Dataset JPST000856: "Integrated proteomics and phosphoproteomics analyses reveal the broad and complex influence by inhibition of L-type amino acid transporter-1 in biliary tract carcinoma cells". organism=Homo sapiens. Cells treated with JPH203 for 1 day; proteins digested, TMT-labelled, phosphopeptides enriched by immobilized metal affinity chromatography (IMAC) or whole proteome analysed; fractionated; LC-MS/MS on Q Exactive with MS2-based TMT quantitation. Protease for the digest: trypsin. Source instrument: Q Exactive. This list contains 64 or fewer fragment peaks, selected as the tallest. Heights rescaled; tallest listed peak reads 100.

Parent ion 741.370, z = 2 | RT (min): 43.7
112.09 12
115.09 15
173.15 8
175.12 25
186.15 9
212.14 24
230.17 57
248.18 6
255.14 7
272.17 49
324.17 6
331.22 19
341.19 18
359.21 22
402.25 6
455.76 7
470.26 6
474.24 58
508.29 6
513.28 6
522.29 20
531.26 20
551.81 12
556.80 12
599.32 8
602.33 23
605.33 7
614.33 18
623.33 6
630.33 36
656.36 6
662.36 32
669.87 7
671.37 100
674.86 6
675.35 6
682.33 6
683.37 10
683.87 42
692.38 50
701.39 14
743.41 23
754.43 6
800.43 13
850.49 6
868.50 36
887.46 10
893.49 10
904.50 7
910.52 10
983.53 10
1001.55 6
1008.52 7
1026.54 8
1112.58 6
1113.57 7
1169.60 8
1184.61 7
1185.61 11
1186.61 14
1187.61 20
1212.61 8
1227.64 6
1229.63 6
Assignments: {"175.12": "y(1)", "272.17": "y(2)", "359.21": "b(1)", "474.24": "b(2)", "531.26": "b(3)", "630.33": "b(4)", "743.41": "b(5)", "800.43": "b(6)", "887.46": "b(7)", "522.29": "b(8)++", "255.14": "y(2)-NH3", "341.19": "y(3)-H3PO4", "754.43": "y(7)-H3PO4", "910.52": "y(9)-H3PO4", "455.76": "y(9)-H3PO4++", "1026.54": "b(8)-NH3", "513.28": "b(8)-H2O++", "1112.58": "b(9)-H3PO4", "556.80": "b(9)-H3PO4++", "605.33": "b(10)-H3PO4++", "331.22": "a(1)", "602.33": "a(4)", "692.38": "prec-H3PO4++", "112.09": "imm. R-NH3", "230.17": "cleaved tag"}
Match: (tmt)-EDGVLGSRS(ph)PR
Match confidence: 99%
Modifications: a TMT 6/10/11-plex tag on the N-terminus and phosphorylation on S9; Chemical formula: C55[13C]4H102N18[15N]O23P; Theoretical neutral mass: 1480.7238 Da; Cleavages seen: 10 of 10; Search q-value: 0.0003; Source protein: Protein FAM193A (FAM193A, P78312); Location: 375-385; Precursor neutral mass: 1480.725 Da; Order not fixed by the main ion series: none